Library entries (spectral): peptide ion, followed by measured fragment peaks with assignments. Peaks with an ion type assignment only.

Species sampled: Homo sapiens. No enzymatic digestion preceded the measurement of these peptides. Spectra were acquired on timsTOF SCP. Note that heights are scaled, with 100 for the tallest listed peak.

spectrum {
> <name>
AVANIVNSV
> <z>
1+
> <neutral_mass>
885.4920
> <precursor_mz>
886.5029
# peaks
(285.157,3) "int(VAN)" | (299.174,9) "int(ANI)" | (319.163,4) "y3" | (327.205,8) "int(NIV)" | (328.202,2) "a4" | (339.169,4) "b4-NH3" | (356.196,28) "b4" | (398.242,15) "int(VANI)" |
(414.238,3) "int(IVNS)" | (418.230,8) "y4" | (441.284,37) "a5" | (452.254,36) "b5-NH3" | (469.279,100) "b5" | (514.289,3) "y5-NH3" | (531.316,6) "y5" | (540.348,17) "a6" |
(551.320,21) "b6-NH3" | (568.347,62) "b6" | (627.346,1) "y6-H2O" | (628.331,4) "y6-NH3" | (645.354,8) "y6" | (665.361,14) "b7-NH3" | (682.389,22) "b7" | (698.379,3) "y7-H2O" |
(699.366,8) "y7-NH3" | (716.394,10) "y7" | (751.411,8) "b8-H2O" | (752.396,17) "b8-NH3" | (769.424,33) "b8" | (868.496,7) "precursor-H2O" | (869.477,27) "precursor-NH3"
}
Estimated probability: 99%

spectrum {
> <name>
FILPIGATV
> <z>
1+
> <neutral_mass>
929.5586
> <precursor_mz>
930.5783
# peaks
(268.166,1) "int(PIG)" | (324.229,3) "int(ILP)" | (329.186,4) "y4-H2O" | (339.204,10) "int(PIGA)" | (374.246,3) "b3" | (381.250,1) "int(LPIG)" | (440.252,10) "int(PIGAT)" | (443.304,3) "a4" |
(460.274,2) "y5" | (471.296,8) "b4" | (539.321,9) "y6-H2O" | (556.384,3) "a5" | (557.329,100) "y6" | (584.382,4) "b5" | (641.397,3) "b6" | (670.411,27) "y7" |
(684.447,3) "a7" | (712.439,10) "b7" | (813.488,4) "b8" | (913.553,3) "precursor-NH3"
}
Estimated probability: 98%

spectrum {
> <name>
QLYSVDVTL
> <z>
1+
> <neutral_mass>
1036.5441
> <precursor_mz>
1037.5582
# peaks
(233.154,7) "y2" | (302.137,21) "int(SVD)" | (405.213,34) "b3" | (415.217,15) "int(VDVT)" | (465.205,71) "int(YSVD)" | (474.237,77) "b4-H2O" | (475.218,16) "b4-NH3" | (492.245,14) "b4" |
(546.301,100) "y5" | (591.313,49) "b5" | (633.335,18) "y6" | (688.332,74) "b6-H2O" | (689.319,31) "b6-NH3" | (706.342,68) "b6" | (707.334,11) "b6 isotope" | (777.413,14) "a7" |
(787.399,45) "b7-H2O" | (788.389,13) "b7-NH3" | (796.405,9) "y7" | (805.412,25) "b7" | (889.415,8) "b8-NH3" | (906.464,10) "b8"
}
Estimated probability: 99%

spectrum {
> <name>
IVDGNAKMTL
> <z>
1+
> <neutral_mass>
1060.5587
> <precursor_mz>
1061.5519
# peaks
(328.191,7) "b3" | (482.225,3) "b5-NH3" | (492.288,38) "y4" | (499.253,15) "b5" | (542.292,12) "a6" | (552.278,3) "b6-H2O" | (553.261,9) "b6-NH3" | (563.329,17) "y5" |
(570.289,48) "b6" | (677.370,6) "y6" | (681.356,14) "b7-NH3" | (698.386,58) "b7" | (734.387,17) "y7" | (801.435,10) "a8" | (811.413,28) "b8-H2O" | (829.427,100) "b8" |
(849.424,8) "y8" | (913.463,6) "b9-NH3" | (930.475,46) "b9" | (1044.548,17) "precursor-NH3"
}
Estimated probability: 90%

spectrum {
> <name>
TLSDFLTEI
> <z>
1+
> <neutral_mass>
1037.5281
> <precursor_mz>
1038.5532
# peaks
(302.173,7) "b3" | (316.152,7) "int(LSD)" | (344.195,17) "int(FLT-H2O)" | (350.138,31) "int(SDF)" | (362.206,22) "int(FLT)" | (376.189,10) "int(DFL)" | (399.187,23) "b4-H2O" | (417.199,54) "b4" |
(457.270,25) "y4-H2O" | (463.223,49) "int(LSDF)" | (475.277,8) "y4" | (477.236,16) "int(DFLT)" | (536.274,76) "a5" | (546.257,100) "b5-H2O" | (564.268,99) "b5" | (604.330,6) "y5-H2O" |
(649.359,25) "a6" | (659.342,49) "b6-H2O" | (677.349,36) "b6" | (760.388,48) "b7-H2O" | (778.397,23) "b7" | (806.391,22) "y7-H2O" | (889.430,26) "b8-H2O" | (907.445,13) "b8" |
(1020.541,8) "precursor-H2O"
}
Estimated probability: 99%

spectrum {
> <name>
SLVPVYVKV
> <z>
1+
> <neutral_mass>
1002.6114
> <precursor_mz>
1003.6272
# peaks
(246.179,25) "y2" | (300.197,15) "b3" | (301.196,2) "b3 isotope" | (345.255,5) "y3" | (360.193,79) "int(PVY)" | (397.256,5) "b4" | (459.260,31) "int(VPVY)" | (460.269,7) "int(VPVY) isotope" |
(496.320,9) "b5" | (508.312,21) "y4" | (509.322,5) "y4 isotope" | (587.349,14) "int(PVYVK)" | (631.388,20) "a6" | (641.375,10) "b6-H2O" | (659.378,27) "b6" | (704.434,100) "y6" |
(758.448,23) "b7" | (803.506,3) "y7" | (916.609,8) "y8" | (986.627,3) "precursor-NH3"
}
Estimated probability: 99%